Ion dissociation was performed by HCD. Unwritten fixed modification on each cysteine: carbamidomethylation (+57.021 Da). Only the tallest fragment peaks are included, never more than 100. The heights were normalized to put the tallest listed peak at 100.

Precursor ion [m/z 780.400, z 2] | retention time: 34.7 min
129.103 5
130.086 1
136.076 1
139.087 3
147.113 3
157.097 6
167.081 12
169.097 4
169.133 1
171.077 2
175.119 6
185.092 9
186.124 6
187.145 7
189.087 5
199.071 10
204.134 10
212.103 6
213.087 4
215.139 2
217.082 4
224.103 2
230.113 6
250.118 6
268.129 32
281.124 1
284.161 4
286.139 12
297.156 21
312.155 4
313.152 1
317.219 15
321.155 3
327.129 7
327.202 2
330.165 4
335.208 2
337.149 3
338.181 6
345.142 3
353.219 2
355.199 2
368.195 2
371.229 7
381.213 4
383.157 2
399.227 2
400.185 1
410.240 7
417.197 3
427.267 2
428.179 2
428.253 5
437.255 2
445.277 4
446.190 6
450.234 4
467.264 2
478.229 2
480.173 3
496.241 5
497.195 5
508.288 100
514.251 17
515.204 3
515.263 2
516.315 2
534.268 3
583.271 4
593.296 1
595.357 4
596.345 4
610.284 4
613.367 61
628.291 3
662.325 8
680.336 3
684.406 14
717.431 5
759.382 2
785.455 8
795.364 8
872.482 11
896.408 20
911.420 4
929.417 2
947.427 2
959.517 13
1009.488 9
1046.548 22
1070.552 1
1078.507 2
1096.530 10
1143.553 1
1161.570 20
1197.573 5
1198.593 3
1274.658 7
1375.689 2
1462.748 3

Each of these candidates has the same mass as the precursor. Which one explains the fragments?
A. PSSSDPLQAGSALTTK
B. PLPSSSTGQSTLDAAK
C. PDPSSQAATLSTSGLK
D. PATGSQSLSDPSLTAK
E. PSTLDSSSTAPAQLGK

E, namely PSTLDSSSTAPAQLGK. b and y ions matched to peaks: 4 for A, 2 for B, 4 for C, 3 for D and 19 for E.

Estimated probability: 0.99
Ions assigned:
- 129.103: y1-H2O
- 130.086: y1-NH3
- 147.113: y1
- 157.097: a2
- 167.081: b2-H2O
- 169.097: internal AP
- 171.077: internal ST-H2O
- 185.092: b2
- 186.124: y2-H2O
- 187.145: internal TL-CO
- 189.087: internal ST
- 204.134: y2
- 215.139: internal TL
- 268.129: b3-H2O
- 286.139: b3
- 297.156: internal PAQ
- 312.155: internal TLD-H2O
- 317.219: y3
- 330.165: internal TLD
- 368.195: internal APAQ
- 371.229: a4
- 381.213: b4-H2O
- 399.227: b4
- 410.240: internal PAQL
- 417.197: internal STLD
- 427.267: y4-H2O
- 428.253: y4-NH3
- 445.277: y4
- 467.264: internal PAQLG
- 496.241: b5-H2O
- 514.251: b5
- 515.263: y11-NH3++
- 516.315: y5
- 583.271: b6-H2O
- 596.345: y6-NH3
- 613.367: y6
- 684.406: y7
- 785.455: y8
- 872.482: y9
- 929.417: b10-H2O
- 947.427: b10
- 959.517: y10
- 1046.548: y11
- 1143.553: y12-H2O
- 1161.570: y12
- 1274.658: y13
- 1462.748: y15